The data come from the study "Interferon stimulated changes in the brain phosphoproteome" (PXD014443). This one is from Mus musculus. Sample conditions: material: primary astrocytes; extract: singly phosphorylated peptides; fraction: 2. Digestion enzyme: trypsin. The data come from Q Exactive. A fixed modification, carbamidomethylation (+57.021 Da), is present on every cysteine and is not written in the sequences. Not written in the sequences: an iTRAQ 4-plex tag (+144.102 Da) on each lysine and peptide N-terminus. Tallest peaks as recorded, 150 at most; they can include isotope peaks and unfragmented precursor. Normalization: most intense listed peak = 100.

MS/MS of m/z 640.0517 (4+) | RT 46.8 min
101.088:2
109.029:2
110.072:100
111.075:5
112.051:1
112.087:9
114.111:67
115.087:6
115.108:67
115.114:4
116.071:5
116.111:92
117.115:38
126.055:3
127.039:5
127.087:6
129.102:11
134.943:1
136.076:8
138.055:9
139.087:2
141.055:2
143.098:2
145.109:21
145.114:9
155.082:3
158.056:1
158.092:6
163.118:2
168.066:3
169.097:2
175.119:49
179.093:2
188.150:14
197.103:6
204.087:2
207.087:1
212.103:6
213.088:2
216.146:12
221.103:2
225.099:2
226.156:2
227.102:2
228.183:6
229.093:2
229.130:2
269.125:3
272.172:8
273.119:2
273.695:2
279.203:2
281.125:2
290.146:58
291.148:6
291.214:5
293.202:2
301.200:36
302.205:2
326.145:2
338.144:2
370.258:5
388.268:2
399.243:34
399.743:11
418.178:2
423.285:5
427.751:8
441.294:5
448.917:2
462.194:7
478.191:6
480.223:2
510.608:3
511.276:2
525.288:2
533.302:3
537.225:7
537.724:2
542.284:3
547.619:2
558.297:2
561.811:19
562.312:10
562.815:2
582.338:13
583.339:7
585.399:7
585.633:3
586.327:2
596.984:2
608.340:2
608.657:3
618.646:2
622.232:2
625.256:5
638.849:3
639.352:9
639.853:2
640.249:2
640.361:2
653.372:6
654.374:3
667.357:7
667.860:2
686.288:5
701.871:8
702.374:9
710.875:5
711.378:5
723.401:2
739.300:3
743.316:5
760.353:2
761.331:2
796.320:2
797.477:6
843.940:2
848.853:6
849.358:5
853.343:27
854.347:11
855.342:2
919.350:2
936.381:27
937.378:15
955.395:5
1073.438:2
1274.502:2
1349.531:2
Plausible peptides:
* APKPDGPGGGPGGSHM[+15.9949]GGNYGDDR (confidence 99%)
Modifications: oxidation on M16
Elemental formula: C100[13C]6H161N33[15N]2O37S
Mass error: +4.8 ppm
Share of listed intensity explained: 76%
Backbone bonds with an ion: 15 of 23
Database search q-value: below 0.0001
Observed mass: 2556.178 Da
Residues the ladder does not order: P2-K3, P4-D5, P7-G9, P11-G13, H15-M16, G21-D22
Fragment annotation: 110.07 H immonium | 111.08 H immonium 13C | 112.09 R-NH3 immonium | 114.11 reporter | 115.11 reporter | 115.11 reporter | 116.11 reporter | 117.12 reporter | 127.09 internal GP-CO | 136.08 Y immonium | 145.11 cleaved tag | 155.08 internal GP | 158.09 y1-NH3 | 175.12 y1 | 188.15 a1 | 197.10 internal SH-CO | 207.09 internal SH-H2O | 212.10 internal GPG | 213.09 internal PD | 216.15 b1 | 225.10 internal SH | 229.09 internal GGN | 269.13 internal GPGG | 273.12 y2-NH3 | 290.15 y2 | 291.15 y2 13C | 293.20 b3²⁺ | 370.26 internal PK | 399.24 b5²⁺ | 399.74 b5²⁺ 13C | 427.75 b6²⁺ | 462.19 y4 | 533.30 b9²⁺ | 561.81 b10²⁺ | 562.31 b10²⁺ 13C | 562.82 b10²⁺ 13C2 | 582.34 internal PKPD | 583.34 internal PKPD 13C | 585.40 b3 | 625.26 y5 | 667.36 b13²⁺ | 667.86 b13²⁺ 13C | 701.87 b14-H2O²⁺ | 702.37 b14-H2O²⁺ 13C | 710.88 b14²⁺ | 711.38 b14²⁺ 13C | 739.30 y6 | 796.32 y7 | 797.48 b5 | 853.34 y8 | 854.35 y8 13C | 936.38 y9-CH4SO | 937.38 y9-CH4SO 13C | 1073.44 y10-CH4SO